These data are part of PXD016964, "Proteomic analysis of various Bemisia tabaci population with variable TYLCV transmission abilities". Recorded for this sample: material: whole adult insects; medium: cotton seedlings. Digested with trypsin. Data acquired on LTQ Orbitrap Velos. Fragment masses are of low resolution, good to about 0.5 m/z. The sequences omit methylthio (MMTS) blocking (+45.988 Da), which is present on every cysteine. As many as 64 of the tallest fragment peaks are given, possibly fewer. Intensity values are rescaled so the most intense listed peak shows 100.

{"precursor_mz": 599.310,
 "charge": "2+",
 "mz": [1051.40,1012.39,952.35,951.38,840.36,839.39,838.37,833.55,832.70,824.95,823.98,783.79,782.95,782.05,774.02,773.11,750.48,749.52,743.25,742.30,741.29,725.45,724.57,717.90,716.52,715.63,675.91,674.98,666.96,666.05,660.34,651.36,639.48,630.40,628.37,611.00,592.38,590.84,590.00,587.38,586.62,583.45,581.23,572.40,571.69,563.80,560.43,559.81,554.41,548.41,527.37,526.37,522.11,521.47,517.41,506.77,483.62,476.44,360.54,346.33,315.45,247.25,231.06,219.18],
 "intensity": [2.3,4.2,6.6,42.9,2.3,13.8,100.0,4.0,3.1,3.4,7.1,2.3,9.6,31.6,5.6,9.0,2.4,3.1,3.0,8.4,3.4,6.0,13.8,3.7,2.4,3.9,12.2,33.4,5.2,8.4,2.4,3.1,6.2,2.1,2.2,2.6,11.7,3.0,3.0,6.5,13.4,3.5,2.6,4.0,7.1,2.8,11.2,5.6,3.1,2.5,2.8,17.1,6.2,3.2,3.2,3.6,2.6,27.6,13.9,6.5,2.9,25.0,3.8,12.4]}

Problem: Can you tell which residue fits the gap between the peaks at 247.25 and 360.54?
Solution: A difference of 113.29 is observed; it matches leucine or isoleucine (L/I), residue mass 113.08.

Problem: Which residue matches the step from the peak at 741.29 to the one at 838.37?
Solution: Taking the difference yields 97.08, in agreement with proline (P), residue mass 97.05.

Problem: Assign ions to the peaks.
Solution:
mz,ion
219.18,a(2)
247.25,b(2)
360.54,b(3)
476.44,y(7) 2+
554.41,b(5)-NH3
741.29,y(5)
838.37,y(6)
839.39,y(6) isotope
951.38,y(7)
952.35,y(7) isotope

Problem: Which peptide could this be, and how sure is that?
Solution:
1) VFLPNYWMK - 98%

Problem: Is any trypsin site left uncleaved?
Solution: Missed cleavages: none.

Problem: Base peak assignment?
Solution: It is y(6) at m/z 838.37: the last 6 residues (PNYWMK), charge 1+.

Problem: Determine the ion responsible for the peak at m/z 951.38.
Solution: What appears at m/z 951.38 is y(7), namely the last 7 residues (LPNYWMK), charge 1+.

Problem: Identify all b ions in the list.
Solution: b2 and b3.